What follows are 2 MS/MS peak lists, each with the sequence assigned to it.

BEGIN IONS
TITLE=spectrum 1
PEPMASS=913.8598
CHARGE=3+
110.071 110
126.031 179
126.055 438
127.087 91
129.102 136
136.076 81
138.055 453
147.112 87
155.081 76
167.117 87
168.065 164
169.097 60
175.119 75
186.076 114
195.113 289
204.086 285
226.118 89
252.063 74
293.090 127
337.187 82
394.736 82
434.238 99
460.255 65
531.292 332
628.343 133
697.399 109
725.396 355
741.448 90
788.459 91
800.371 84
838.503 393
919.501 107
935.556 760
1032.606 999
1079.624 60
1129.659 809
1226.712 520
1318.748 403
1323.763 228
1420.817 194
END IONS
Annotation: y1 147.112, y7 741.448, y8 838.503, y9 935.556, y10 1032.606, y11 1129.659, y12 1226.712, y13 1323.763, y14 1420.817, b8 788.459, b8^2 394.736, b11 1079.624, b14 1318.748, y1-H2O 129.102, internal PP-CO 167.117, internal PA 169.097, internal PP 195.113, internal PPAA 337.187, internal PPPAA 434.238, internal PPPPA 460.255, internal PPPPAA 531.292
Assignment: KASLPPPPPPPPAAPPPPPPPPPTTVVK isolated at M+1
Conf.: 0.90

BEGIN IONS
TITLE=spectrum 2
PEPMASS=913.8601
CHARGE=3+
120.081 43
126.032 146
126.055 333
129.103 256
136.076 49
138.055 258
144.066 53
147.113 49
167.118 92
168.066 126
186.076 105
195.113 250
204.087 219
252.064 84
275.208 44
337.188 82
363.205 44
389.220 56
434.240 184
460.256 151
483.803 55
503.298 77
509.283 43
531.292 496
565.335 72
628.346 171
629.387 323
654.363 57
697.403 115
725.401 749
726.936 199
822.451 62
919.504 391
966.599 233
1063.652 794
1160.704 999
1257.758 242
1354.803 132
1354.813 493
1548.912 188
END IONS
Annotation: y1 147.113, y2 275.208, y9 966.599, y9^2 483.803, y10 1063.652, y11 1160.704, y12 1257.758, y12^2 629.387, y13 1354.813, y15 1548.912, y1-H2O 129.103, internal PP-CO 167.118, internal PP 195.113, internal PPAA 337.188, internal PPPA 363.205, internal PPPP 389.220, internal PPPAA 434.240, internal PPPPA 460.256, internal PPPPAA 531.292
Assignment: ASLPPPPPPPPAAPPPPPPPPPTTVVKK isolated at M+1
Conf.: 0.90

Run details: The sample was sourced from Exaiptasia diaphana. Urea lysis, FASP trypsin/Lys-C digestion, high pH reversed-phase fractionation, TiO2 phosphopeptide enrichment, nanoLC on C18 with Q Exactive HF (DDA) or Orbitrap Fusion Lumos (DIA). Recorded for this sample: material: whole anemones; extract: TiO2 phosphopeptide enrichment after high pH fractionation. Cleaved with trypsin. Note that fragments of known charge are reported as if singly charged.